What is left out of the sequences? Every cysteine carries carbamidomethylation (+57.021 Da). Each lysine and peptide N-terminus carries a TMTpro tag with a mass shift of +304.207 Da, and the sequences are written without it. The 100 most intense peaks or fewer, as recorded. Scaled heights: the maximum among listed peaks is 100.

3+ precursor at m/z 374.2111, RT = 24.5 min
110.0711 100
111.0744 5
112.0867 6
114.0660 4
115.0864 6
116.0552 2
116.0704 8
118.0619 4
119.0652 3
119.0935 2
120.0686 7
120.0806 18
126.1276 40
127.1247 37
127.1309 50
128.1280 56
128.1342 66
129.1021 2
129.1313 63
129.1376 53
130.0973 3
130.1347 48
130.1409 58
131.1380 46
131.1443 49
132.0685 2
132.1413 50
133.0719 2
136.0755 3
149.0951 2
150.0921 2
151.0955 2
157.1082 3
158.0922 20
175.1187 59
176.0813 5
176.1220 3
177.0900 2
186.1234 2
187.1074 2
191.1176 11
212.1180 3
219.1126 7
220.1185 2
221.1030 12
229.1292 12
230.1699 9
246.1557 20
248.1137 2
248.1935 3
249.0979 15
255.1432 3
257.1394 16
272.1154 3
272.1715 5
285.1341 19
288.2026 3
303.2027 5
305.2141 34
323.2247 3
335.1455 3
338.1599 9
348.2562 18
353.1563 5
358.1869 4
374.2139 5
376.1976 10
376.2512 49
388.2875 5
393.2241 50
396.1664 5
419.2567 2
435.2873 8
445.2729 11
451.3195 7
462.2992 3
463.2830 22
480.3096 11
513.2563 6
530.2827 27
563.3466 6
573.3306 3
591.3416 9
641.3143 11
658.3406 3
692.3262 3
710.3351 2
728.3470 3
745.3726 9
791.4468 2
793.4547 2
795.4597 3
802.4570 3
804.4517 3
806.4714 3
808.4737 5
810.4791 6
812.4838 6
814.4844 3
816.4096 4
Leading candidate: ASQHFAR, 0.99
Modified residues: only the fixed ones; Chemical formula: C43[13C]7H78N14[15N]2O13; Theoretical neutral mass: 1119.6110 Da; Precursor mass error: +0.4 ppm; Intensity explained: 84%; Cleavages seen: 6 of 6; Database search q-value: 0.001; Protein: Collagen alpha-3(VI) chain (Col6a3, E9PWQ3); Neutral mass: 1119.611 Da; Order not shown by the fragments: none
Fragment assignments:
- imm(H), 110.07
- imm(H) 13C, 111.07
- imm(R-NH3), 112.09
- imm(F), 120.08
- tag reporter, 126.13
- tag reporter, 127.12
- tag reporter, 127.13
- tag reporter, 128.13
- tag reporter, 128.13
- tag reporter, 129.13
- tag reporter, 129.14
- tag reporter, 130.13
- tag reporter, 130.14
- tag reporter, 131.14
- tag reporter, 131.14
- tag reporter, 132.14
- y1-H2O, 157.11
- y1-NH3, 158.09
- y1, 175.12
- y1 13C, 176.12
- internal-FA-CO, 191.12
- internal-FA, 219.11
- y5+++, 220.12
- y2-NH3, 229.13
- y2, 246.16
- internal-HF-CO, 257.14
- internal-HF, 285.13
- cleaved tag, 305.21
- internal-SQH-H2O, 335.15
- a1, 348.26
- internal-SQH, 353.16
- y3-NH3, 376.20
- b1, 376.25
- y3, 393.22
- a2, 435.29
- b2-H2O, 445.27
- b2, 463.28
- y4-NH3, 513.26
- y4, 530.28
- a3, 563.35
- b3-H2O, 573.33
- b3, 591.34
- y5-NH3, 641.31
- y5, 658.34
- y6-NH3, 728.35
- y6, 745.37

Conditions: Species of origin: Mus musculus. Cell lysis in SDS/TEAB, S-trap trypsin digestion, TMTpro labelling, basic pH fractionation into 12 concatenated fractions; part analysed as total proteome, rest Fe-NTA phosphopeptide enriched; nanoLC C18 120 min gradient, Orbitrap Eclipse DDA. Recorded for this sample: material: chondrocytes; extract: total protein (unenriched); fraction: 12. The sample was digested using trypsin.